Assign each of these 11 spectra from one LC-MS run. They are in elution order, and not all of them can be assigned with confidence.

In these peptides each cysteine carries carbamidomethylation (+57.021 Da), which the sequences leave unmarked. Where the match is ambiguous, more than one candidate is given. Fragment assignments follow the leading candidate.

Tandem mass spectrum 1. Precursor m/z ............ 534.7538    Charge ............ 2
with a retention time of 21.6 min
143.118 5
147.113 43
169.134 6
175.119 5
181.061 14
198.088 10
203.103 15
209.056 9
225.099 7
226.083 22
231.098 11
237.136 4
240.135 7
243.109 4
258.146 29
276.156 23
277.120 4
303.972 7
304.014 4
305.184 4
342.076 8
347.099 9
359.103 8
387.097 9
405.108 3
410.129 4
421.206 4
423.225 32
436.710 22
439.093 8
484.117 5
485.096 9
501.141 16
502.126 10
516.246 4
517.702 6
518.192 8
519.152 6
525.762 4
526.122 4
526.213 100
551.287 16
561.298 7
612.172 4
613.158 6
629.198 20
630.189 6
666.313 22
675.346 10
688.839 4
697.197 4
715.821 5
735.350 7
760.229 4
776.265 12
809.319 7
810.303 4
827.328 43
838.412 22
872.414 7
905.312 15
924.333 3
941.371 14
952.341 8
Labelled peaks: y1 175.119 | y5 561.298 | y6 675.346 | y7 838.412 | b2 231.098 | a2 203.103
Top candidate: TEYNSVAER
Conf.: 90%
Could also be: n/a
Elemental formula: C44H69N13O18
Theoretical neutral mass: 1067.4884 Da

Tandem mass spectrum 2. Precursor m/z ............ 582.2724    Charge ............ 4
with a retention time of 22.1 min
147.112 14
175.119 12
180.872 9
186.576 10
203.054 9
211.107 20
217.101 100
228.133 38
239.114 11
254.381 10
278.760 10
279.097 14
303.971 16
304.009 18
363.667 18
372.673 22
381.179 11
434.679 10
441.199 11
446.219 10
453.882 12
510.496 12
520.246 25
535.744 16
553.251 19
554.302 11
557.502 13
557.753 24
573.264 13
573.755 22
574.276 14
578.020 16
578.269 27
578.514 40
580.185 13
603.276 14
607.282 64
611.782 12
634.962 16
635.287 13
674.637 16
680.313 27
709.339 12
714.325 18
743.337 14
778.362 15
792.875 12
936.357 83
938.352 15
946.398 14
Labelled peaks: y1 175.119 | y6 520.246 | y7 607.282 | y8++ 372.673 | y9++ 441.199 | y12++ 611.782 | y13++ 680.313 | y13+++ 453.882 | y20++++ 535.744 | y21++++ 557.502 | y8-H2O++ 363.667 | y12-NH3++ 603.276 | b13-H2O++ 714.325 | parent-NH3++++ 578.020 | y21++++ 13C 557.753 | parent-NH3++++ 13C 578.269 | parent-NH3++++ 13C2 578.514
Top candidate: VSTHDQELGHLNNHHSGGGSSR
Conf.: 90%
Could also be: n/a
Elemental formula: C93H144N36O35
Theoretical neutral mass: 2325.0595 Da

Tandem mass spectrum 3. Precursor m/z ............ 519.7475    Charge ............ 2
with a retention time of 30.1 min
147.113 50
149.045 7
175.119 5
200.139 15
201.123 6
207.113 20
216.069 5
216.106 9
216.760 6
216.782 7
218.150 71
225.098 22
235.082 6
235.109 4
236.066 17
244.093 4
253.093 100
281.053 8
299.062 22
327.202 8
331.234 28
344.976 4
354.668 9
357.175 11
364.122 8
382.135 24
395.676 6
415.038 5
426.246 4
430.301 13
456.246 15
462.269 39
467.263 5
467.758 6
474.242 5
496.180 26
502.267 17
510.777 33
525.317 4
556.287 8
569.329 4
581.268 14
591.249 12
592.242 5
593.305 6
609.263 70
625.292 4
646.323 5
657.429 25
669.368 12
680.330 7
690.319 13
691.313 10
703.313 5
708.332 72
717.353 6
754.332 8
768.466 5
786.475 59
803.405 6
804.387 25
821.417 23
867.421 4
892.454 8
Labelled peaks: y1 175.119 | y5 646.323 | y6 717.353 | y7 804.387 | b2 235.109 | a2 207.113
Top candidate: SFSAEDVQR
Conf.: 90%
Could also be: n/a
Elemental formula: C43H67N13O17
Theoretical neutral mass: 1037.4778 Da
Looks chimeric with: DHENIVIAK (2+, m/z 519.78): y1 147.113 | y2 218.150 | b2 253.093 | y3 331.234 | b3 382.135 | y4 430.301 | b4 496.180 | b5 609.263 | y6 657.429 | b6 708.332 | y7 786.475 | b7 821.417 | b8 892.454

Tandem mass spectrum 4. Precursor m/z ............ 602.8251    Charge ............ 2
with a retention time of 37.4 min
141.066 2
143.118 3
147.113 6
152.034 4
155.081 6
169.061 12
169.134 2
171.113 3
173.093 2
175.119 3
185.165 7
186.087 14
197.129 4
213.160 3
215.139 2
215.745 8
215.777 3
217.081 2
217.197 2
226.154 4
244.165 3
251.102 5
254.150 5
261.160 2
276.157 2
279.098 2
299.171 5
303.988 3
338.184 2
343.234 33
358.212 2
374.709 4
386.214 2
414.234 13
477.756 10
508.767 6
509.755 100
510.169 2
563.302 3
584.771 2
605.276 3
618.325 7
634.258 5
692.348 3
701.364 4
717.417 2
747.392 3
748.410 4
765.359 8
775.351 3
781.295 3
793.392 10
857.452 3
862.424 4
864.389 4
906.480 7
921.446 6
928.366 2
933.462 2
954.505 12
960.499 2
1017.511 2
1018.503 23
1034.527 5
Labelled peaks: y1 147.113 | y2 276.157 | y5 563.302 | y6 692.348 | y7 793.392 | y8 906.480 | y9 1034.527 | b2 171.113 | b3 299.171 | y9-NH3 1017.511 | y9-H2O++ 508.767 | a2 143.118
Top candidate: VAQITESSLEK
Conf.: 90%
Could also be: n/a
Elemental formula: C51H89N13O20
Theoretical neutral mass: 1203.6347 Da

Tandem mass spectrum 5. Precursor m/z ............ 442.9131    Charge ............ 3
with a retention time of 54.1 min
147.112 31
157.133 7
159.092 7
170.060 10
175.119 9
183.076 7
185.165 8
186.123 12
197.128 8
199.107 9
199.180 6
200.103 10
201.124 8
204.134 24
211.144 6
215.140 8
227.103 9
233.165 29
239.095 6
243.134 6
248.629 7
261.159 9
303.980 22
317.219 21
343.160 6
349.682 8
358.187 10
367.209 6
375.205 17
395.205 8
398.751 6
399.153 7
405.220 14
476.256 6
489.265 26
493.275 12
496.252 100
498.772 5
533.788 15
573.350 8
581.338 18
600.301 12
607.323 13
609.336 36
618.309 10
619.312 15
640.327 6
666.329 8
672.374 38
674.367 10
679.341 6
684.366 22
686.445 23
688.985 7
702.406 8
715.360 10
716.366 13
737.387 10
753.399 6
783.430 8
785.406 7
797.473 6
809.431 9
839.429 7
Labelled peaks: y1 147.112 | y3 375.205 | y4 476.256 | y6 672.374 | y7 809.431 | y7++ 405.220 | y10++ 533.788 | y11++ 607.323 | b2 261.159 | y9-H2O++ 489.265 | a2 233.165 | int ASVH 395.205
Top candidate: IFASVHPVTPMK
Conf.: 99%
Could also be: n/a
Elemental formula: C62H99N15O15S
Theoretical neutral mass: 1325.7166 Da

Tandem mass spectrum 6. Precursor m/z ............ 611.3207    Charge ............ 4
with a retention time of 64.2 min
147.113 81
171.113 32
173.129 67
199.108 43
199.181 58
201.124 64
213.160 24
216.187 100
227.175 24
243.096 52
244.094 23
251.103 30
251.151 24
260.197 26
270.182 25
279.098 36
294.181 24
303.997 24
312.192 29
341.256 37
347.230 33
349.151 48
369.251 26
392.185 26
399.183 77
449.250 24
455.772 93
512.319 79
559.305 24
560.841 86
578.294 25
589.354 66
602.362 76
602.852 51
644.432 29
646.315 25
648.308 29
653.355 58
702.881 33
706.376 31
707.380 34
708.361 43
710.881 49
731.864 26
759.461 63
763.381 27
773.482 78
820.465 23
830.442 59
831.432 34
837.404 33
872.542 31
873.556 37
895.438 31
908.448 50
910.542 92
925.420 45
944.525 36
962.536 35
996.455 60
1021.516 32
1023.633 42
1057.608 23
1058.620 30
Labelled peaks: y1 147.113 | y13++ 653.355 | y14++ 702.881 | b6 648.308 | b8 925.420
Top candidate: DHPALNYNIVSGPPSHNIVVNGK
Conf.: 60%
Could also be: n/a

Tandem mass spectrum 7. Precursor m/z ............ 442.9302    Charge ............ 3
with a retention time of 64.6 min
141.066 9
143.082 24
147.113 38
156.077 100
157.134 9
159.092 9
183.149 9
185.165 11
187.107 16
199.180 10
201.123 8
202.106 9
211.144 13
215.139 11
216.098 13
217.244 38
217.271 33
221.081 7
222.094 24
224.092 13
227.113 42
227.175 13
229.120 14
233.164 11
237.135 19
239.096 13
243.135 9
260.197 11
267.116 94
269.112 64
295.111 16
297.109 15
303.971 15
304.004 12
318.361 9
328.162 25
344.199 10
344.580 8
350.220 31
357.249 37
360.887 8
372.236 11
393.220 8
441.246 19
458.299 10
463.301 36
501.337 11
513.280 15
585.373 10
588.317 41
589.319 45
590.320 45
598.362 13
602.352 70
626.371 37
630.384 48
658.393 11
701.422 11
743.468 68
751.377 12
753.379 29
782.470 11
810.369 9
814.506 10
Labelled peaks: y1 147.113 | y2 260.197 | y3 357.249 | y4 458.299 | y6 602.352 | y7 701.422 | b2 237.135 | b3 350.220 | b4 463.301 | b5 626.371
Top candidate: VHILYVGSTPLK
Conf.: 99%
Could also be: n/a
Elemental formula: C63H103N15O16
Theoretical neutral mass: 1325.7707 Da

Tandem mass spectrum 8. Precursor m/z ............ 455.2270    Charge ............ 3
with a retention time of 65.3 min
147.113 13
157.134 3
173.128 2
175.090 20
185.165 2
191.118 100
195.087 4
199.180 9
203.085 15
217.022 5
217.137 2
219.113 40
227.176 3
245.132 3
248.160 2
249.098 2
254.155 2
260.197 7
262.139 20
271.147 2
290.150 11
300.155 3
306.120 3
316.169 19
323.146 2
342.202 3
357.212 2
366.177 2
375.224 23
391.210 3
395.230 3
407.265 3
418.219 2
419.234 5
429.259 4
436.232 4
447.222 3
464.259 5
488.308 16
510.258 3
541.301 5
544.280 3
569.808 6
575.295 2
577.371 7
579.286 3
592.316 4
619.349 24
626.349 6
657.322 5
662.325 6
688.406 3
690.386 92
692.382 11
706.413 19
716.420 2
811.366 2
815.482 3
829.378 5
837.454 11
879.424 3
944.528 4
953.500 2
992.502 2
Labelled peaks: y1 147.113 | y2 248.160 | y3 395.230 | y4 510.258 | y5 657.322 | y7 829.378 | b3 323.146 | b4 436.232 | b6 592.316 | y7-H2O 811.366 | b2-NH3 249.098 | b3-NH3 306.120 | b4-H2O 418.219 | b6-NH3 575.295
Top candidate: QHGIVGDFDFTK
Conf.: 90%
Could also be: n/a
Elemental formula: C62H90N16O19
Theoretical neutral mass: 1362.6568 Da
Looks chimeric with: AFAMIIDK (2+, m/z 454.75): b2 219.113 | y2 262.139 | b3 290.150 | y3 375.224 | y4 488.308 | y5 619.349 | y6 690.386 | y7 837.454

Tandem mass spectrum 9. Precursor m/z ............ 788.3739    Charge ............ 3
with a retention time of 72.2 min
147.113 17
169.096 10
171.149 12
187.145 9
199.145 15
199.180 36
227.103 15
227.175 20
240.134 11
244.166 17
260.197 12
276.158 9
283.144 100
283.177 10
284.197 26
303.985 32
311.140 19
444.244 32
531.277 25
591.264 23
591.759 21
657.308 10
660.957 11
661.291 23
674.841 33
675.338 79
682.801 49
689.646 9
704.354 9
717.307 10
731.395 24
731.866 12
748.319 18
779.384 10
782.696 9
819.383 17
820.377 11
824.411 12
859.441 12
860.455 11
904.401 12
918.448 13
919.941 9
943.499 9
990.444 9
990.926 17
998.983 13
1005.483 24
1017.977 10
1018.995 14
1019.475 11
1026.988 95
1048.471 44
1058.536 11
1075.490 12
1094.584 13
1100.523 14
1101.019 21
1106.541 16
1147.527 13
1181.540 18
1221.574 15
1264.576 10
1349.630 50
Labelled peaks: y1 147.113 | y2 276.158 | y4 444.244 | y5 531.277 | y7 731.395 | y19++ 1026.988 | y20++ 1100.523 | b2 311.140 | b12++ 717.307 | y19-H2O++ 1017.977 | a2 283.144 | parent-NH3+++ 782.696 | y20++ 13C 1101.019
Top candidate: YFGGTEDRLSCFAQTVSPAEK
Conf.: 90%
Could also be: n/a
Elemental formula: C103H155N27O35S
Theoretical neutral mass: 2362.0900 Da

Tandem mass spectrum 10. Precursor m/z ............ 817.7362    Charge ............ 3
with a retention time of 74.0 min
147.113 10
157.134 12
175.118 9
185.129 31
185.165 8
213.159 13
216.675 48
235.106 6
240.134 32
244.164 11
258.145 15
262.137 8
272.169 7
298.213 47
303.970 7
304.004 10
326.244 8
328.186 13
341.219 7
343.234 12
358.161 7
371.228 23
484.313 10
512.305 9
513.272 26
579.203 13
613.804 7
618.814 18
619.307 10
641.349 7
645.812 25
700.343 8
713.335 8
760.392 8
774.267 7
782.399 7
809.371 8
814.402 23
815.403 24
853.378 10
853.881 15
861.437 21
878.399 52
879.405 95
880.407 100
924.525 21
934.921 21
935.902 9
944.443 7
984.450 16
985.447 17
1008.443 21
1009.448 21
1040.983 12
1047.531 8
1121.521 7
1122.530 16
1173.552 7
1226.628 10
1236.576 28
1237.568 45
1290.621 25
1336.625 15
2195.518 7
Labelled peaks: y1 147.113 | y6 760.392 | y7 861.437 | y11 1290.621 | y11++ 645.812 | y15++ 853.378 | y16++ 934.921 | y17++ 984.450 | y18++ 1040.983 | b3 258.145 | b4 371.228 | b5 484.313 | y5-H2O++ 328.186 | b3-H2O 240.134 | a4 343.234 | int VLI 326.244 | y15++ 13C 853.881
Top candidate: ASVLIVYGDQDPM(+15.99)GQTSFEHLK
Conf.: 90%
Could also be: n/a
Elemental formula: C108H167N27O36S
Theoretical neutral mass: 2450.1788 Da

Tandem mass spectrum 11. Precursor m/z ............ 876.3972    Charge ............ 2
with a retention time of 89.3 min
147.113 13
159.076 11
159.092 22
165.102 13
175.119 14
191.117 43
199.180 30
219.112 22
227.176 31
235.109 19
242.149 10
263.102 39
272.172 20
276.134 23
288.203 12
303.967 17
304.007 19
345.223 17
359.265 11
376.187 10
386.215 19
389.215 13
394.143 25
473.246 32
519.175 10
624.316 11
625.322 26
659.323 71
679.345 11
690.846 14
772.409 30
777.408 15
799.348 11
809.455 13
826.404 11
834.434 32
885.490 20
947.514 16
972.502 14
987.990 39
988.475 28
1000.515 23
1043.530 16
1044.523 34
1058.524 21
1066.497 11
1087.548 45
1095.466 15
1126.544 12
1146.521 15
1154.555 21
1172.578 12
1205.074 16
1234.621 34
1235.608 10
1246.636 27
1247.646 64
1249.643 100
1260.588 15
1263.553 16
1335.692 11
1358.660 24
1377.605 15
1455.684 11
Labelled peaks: y1 175.119 | y2 272.172 | y3 386.215 | y4 473.246 | y5 659.323 | y6 772.409 | y7 885.490 | y8 1000.515 | y9 1087.548 | y10 1234.621 | y11 1335.692 | imm. W 159.092
Top candidate: GDEDTFSDLIWSNPR
Conf.: 99%
Could also be: n/a
Elemental formula: C76H110N20O28
Theoretical neutral mass: 1750.7798 Da

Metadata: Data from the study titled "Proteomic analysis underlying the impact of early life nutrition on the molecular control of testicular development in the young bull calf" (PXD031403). Sample species: Bos taurus. Holstein bull calves were fed a high or moderate plane of nutrition for the first 12 weeks of life. Testes parenchyma proteomes were compared to see how early life nutrition affects testicular development. Recorded for this sample: material: testes parenchyma. Protein cleavage by trypsin. Instrument and fragmentation method: Q Exactive, HCD.